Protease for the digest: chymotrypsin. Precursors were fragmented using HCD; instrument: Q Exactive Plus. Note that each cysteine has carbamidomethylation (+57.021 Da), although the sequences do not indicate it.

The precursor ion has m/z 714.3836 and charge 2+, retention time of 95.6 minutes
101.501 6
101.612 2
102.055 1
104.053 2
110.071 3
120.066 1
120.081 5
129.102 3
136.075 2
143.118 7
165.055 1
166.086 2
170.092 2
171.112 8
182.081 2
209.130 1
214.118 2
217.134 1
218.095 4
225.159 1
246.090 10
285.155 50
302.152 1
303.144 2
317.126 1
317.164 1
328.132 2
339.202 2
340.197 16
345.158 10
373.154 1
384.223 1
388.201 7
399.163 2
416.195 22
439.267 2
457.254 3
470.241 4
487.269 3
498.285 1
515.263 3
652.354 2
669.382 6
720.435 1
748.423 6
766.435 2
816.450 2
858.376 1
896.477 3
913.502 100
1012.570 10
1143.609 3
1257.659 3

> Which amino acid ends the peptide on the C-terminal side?
Phenylalanine, i.e. F.

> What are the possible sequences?
AVNMVPFPRLHF
Match probability: 99%

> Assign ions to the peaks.
immonium M 104.053; immonium H 110.071; immonium F 120.081; a2 143.118; y1 166.086; b2 171.112; internal-VN 214.118; internal-NM-CO 218.095; internal-NM 246.090; b3 285.155; y2 303.144; internal-VNM 345.158; a4 388.201; b4 416.195; y7^2+ 457.254; a5 487.269; internal-PFPR 498.285; b5 515.263; y5-NH3 652.354; y5 669.382; internal-PFPRLH 748.423; y6 816.450; y7-NH3 896.477; y7 913.502; y8 1012.570; y9 1143.609; y10 1257.659

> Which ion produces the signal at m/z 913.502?
That peak, m/z 913.502, is y7: the last 7 residues (PFPRLHF), charge 1+.

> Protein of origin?
Tubulin beta-3 chain (TUBB3, Q13509), residues 254 to 265 (shared; other genes: 9).